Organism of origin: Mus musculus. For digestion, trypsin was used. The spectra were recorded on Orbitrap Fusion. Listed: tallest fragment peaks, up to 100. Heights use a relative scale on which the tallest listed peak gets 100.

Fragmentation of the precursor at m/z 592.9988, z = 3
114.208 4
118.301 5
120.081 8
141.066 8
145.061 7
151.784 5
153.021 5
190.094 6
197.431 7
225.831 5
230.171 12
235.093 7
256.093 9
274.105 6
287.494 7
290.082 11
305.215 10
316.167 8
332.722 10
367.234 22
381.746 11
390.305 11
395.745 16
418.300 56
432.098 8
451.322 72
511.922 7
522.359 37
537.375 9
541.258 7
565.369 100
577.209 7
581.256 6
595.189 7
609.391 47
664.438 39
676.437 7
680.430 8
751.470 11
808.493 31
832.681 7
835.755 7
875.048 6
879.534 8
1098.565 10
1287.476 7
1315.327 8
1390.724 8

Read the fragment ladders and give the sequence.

The precursor at m/z 592.9988 with charge 3+ has a neutral mass of 1775.975 Da.

y fragments, read from the C-terminus, starting with one water and one proton (19.018):
y1 451.322: +432.304 = K(+304.21)
y2 522.359: +71.037 = A
y3 609.391: +87.032 = S
y4 680.430: +71.039 = A
Step from the last y ion to MH+: 1096.55 = residues left unassigned

Series: b; read from: N-terminus; start: a proton (1.007):
b1 418.300: +417.293 = L/I with the terminal +304.21
b2 565.369: +147.069 = F
b3 664.438: +99.069 = V
b4 751.470: +87.032 = S
b5 808.493: +57.023 = G
b6 879.534: +71.041 = A

The complement of y 680.430 lies 218.03 from b 879.534: a gap consistent with C + D

Sequence with mass gaps: [TMTpro]-LFVSGA(218.03 Da)ASAK[TMTpro]. Any L could be I.

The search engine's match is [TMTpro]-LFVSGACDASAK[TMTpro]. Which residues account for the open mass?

218.03 Da is CD, whose residues add up to 218.036.
Its calculated mass is 1775.974 Da, and the precursor gives 1775.975.

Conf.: 99%
Peak assignments: 120.081 = F immonium; 145.061 = int SG; 256.093 = int DAS-H2O; 274.105 = int DAS; 290.082 = int ACD; 305.215 = intact tag; 390.305 = a1; 418.300 = b1; 451.322 = y1; 522.359 = y2; 537.375 = a2; 565.369 = b2; 609.391 = y3; 664.438 = b3; 680.430 = y4; 751.470 = b4; 808.493 = b5; 879.534 = b6